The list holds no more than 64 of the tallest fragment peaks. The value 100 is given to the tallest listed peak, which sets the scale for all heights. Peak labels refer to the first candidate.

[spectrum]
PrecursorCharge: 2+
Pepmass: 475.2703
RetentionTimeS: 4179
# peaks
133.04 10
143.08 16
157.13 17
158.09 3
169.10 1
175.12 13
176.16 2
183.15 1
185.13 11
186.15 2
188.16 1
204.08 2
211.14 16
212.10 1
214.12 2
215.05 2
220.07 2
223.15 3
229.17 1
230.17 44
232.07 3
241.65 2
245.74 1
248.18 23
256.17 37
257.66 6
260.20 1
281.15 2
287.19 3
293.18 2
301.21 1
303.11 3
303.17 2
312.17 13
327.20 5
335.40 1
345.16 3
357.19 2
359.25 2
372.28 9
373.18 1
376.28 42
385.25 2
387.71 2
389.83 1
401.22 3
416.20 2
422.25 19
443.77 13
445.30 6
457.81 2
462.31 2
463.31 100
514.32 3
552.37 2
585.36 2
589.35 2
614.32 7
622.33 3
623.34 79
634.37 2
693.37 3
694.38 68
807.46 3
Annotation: y1 +K(+229.16) at 376.28, y2 +S at 463.31, y3 +C(+57.02) at 623.34, y4 +A at 694.38, y5 +L at 807.46, b2 +AA at 143.08, b3 +L at 256.17, b4 +A at 327.20, y1-NH3 at 359.25, y2-H2O at 445.30, int. AL-CO at 157.13, int. AL at 185.13, int. AC(+57.02)-CO at 204.08, int. AC(+57.02) at 232.07, int. LAC(+57.02) at 345.16, int. ALAC(+57.02) at 416.20, imm C(cam) at 133.04, cleaved tag at 230.17
Hits:
1) AALAC(+57.02)SK(+229.16) [95%]
PTMs: carbamidomethylation on C5 and a TMT 6/10/11-plex tag on K7
Matched intensity: 70%
Backbone bonds with an ion: 5 of 6
Observed mass: 948.526 Da
Order not shown by the fragments: none

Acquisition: Origin (species): Homo sapiens. Proteins were digested with trypsin. MS instrument: Q Exactive | fragmentation: HCD.